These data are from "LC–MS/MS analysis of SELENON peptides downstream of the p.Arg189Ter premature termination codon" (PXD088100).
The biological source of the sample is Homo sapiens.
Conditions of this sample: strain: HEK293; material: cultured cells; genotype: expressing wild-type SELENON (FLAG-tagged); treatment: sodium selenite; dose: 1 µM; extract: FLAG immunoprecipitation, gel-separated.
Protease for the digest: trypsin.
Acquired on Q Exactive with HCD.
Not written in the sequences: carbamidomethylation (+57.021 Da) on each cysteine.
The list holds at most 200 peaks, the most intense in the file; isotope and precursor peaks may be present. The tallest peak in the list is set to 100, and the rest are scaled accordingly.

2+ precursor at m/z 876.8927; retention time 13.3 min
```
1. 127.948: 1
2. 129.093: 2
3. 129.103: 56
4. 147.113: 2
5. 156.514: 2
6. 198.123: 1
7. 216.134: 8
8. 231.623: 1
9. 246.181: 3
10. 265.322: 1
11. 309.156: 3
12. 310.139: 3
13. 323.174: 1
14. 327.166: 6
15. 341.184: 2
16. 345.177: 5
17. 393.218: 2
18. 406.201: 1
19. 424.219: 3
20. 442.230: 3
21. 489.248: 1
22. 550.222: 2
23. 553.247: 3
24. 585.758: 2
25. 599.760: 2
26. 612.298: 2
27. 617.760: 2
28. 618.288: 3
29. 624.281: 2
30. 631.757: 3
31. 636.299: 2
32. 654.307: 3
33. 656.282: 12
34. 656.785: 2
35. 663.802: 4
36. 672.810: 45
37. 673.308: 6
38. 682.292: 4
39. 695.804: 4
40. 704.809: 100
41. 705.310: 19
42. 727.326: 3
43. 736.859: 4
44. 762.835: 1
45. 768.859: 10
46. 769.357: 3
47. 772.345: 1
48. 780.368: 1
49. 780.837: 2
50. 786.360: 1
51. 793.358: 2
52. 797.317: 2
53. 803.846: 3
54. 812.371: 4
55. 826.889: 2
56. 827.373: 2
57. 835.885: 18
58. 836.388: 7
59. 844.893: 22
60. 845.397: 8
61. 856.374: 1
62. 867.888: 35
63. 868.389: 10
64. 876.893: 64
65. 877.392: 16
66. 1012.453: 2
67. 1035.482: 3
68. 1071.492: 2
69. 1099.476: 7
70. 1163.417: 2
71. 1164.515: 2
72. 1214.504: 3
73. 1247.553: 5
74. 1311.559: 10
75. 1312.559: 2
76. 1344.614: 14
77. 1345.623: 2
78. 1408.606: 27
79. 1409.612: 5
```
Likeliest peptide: ESKPPDSSKDECM[Oxidation]VK
Estimated confidence: 0.99
Other candidates: -
Modifications: oxidation on M13; Formula: C70H117N19O29S2; Monoisotopic mass: 1751.7706 Da; Error: +0.1 ppm; Bonds covered: 13 of 14; Organism: Bos taurus; Measured neutral mass: 1751.771 Da; Order not fixed by the main ion series: S8-K9
Fragment assignments: {"129.103": "y1-H2O", "147.113": "y1", "198.123": "internal SK-H2O", "216.134": "internal SK", "246.181": "y2", "310.139": "internal PPD", "327.166": "b3-H2O", "345.177": "b3", "393.218": "y3", "424.219": "b4-H2O", "442.230": "b4", "489.248": "y4-CH4SO", "553.247": "y4", "612.298": "internal PPDSSK", "618.288": "y5-CH4SO", "624.281": "y11-CH4SO^2", "636.299": "b6-H2O", "654.307": "b6", "656.282": "y11^2", "656.785": "y11^2 13C", "672.810": "y12-CH4SO^2", "673.308": "y12-CH4SO^2 13C", "682.292": "y5", "695.804": "y12-H2O^2", "704.809": "y12^2", "705.310": "y12^2 13C", "736.859": "y13-CH4SO^2", "768.859": "y13^2", "769.357": "y13^2 13C", "780.368": "y14-CH4SO^2", "797.317": "y6", "803.846": "b14^2", "812.371": "y14^2", "844.893": "p-CH4SO^2", "845.397": "p-CH4SO^2 13C", "867.888": "p-H2O^2", "868.389": "p-H2O^2 13C", "876.893": "p^2", "877.392": "p^2 13C", "1012.453": "y8", "1035.482": "y9-CH4SO", "1071.492": "b10", "1099.476": "y9", "1214.504": "y10", "1247.553": "y11-CH4SO", "1311.559": "y11", "1312.559": "y11 13C", "1344.614": "y12-CH4SO", "1345.623": "y12-CH4SO 13C", "1408.606": "y12", "1409.612": "y12 13C"}